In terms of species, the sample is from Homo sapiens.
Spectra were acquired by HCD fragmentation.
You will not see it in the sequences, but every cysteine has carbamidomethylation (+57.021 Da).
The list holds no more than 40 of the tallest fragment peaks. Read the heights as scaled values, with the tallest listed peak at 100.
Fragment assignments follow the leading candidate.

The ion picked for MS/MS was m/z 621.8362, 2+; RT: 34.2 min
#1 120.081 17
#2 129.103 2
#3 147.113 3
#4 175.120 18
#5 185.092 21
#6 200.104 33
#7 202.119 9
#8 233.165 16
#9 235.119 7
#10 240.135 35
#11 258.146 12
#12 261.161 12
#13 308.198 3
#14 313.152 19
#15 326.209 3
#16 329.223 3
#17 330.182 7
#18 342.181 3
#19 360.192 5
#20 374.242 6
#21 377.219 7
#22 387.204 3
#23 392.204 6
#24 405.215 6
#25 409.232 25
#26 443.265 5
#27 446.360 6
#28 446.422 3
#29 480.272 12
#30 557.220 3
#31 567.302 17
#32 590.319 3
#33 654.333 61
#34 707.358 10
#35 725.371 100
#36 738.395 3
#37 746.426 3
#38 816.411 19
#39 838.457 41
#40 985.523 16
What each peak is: 175.120 y1, 409.232 y3, 480.272 y4, 567.302 y5, 654.333 y6, 725.371 y7, 838.457 y8, 985.523 y9, 258.146 b3, 405.215 b4, 392.204 y3-NH3, 707.358 y7-H2O, 240.135 b3-H2O, 387.204 b4-H2O, 377.219 a4, 233.165 int(LF-CO), 235.119 int(PH), 261.161 int(LF), 120.081 imm F
Suggested sequence: GSLFLASSAPHR
Confidence: confident, 99%
Could also be: none in contention
Monoisotopic mass: 1241.6517 Da
Protein match: Fc receptor-like protein 5 (FCRL5, Q96RD9)
Protein positions: 966-977
Order not fixed by the main ion series: G1-L3, P10-H11